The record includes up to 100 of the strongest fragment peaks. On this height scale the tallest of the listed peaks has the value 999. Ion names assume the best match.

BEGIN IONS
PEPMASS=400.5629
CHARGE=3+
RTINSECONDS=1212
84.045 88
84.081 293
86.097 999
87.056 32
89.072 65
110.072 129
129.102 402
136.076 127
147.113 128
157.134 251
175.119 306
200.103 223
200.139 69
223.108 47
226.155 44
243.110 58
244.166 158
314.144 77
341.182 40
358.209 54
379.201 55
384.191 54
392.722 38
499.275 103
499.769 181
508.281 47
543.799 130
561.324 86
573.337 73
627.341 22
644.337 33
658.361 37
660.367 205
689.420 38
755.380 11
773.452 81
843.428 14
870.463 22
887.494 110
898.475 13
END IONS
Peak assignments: y1 (147.113), y2 (244.166), y3 (358.209), y5 (573.337), y6 (660.367), y7 (773.452), y8 (887.494), y9++ (508.281), y10++ (543.799), b6 (627.341), y1-H2O (129.102), y2-H2O (226.155), y3-NH3 (341.182), y8-NH3 (870.463), y9-H2O++ (499.275), y9-NH3++ (499.769), a2 (157.134), int(AQ) (200.103), int(QN) (243.110), int(AQN) (314.144), Q-NH3 immonium (84.045), K-NH3 immonium (84.081), L/I immonium (86.097), N immonium (87.056)
Top candidate: LAQNLSSKNPK (prob. 99%)
Elemental formula: C51H90N16O17
Error: -0.1 ppm
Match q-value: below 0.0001
Protein's organism: Mus musculus
Neutral mass: 1198.667 Da

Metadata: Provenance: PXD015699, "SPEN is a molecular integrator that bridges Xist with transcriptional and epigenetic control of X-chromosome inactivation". Sampled organism(s): Mus musculus. Sample conditions: material: nuclear extract; extract: GFP-trap immunoprecipitate. Proteolysis was carried out with trypsin. Instrument: Q Exactive HF-X (fragmentation by HCD).